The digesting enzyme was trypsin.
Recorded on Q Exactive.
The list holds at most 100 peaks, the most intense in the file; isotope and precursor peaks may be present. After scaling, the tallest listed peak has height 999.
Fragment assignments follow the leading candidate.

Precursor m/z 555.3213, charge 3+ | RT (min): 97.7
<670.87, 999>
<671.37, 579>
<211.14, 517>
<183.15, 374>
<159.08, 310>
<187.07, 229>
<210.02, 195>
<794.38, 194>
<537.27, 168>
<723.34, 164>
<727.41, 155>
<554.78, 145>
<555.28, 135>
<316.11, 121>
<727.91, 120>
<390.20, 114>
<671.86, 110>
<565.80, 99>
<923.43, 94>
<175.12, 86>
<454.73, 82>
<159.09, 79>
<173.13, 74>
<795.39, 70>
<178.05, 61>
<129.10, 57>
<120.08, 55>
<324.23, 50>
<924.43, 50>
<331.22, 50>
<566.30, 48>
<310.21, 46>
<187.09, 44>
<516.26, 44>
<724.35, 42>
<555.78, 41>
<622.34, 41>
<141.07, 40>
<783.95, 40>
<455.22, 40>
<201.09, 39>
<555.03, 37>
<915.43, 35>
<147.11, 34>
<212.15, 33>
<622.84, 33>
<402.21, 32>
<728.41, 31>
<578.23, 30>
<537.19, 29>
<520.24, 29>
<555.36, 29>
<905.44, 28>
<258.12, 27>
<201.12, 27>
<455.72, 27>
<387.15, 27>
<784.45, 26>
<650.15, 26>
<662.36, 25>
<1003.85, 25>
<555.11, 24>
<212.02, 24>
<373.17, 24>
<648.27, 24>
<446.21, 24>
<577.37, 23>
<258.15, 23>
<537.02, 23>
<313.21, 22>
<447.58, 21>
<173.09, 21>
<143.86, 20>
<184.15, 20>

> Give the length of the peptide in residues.
Length: 15 residues.

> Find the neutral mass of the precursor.
Multiplying (m/z − 1.00728) by 3 gives a neutral mass of 1662.942 Da.

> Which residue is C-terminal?
R = arginine.

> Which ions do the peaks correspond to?
y1 175.12 | y7(2+) 402.21 | y9(2+) 516.26 | y10(2+) 565.80 | y11(2+) 622.34 | y12(2+) 670.87 | y13(2+) 727.41 | y14(2+) 783.95 | b2 211.14 | b3 324.23 | y8-NH3 915.43 | y12-NH3(2+) 662.36 | a2 183.15 | int. TG-H2O 141.07 | int. TG 159.08 | int. GE 187.07 | int. PIV 310.21 | a2 M+1 184.15 | b2 M+1 212.15 | y10(2+) M+1 566.30 | y11(2+) M+1 622.84 | y12(2+) M+1 671.37 | y12(2+) M+2 671.86 | y13(2+) M+1 727.91 | y13(2+) M+2 728.41 | y14(2+) M+1 784.45

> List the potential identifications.
* PLIPIVVEQTGRGER | almost certain

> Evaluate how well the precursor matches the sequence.
By calculation the m/z is 555.3212, which means an error of +0.2 ppm.

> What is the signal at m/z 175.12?
The signal at m/z 175.12 corresponds to y1, namely the last residue (R), charge 1+.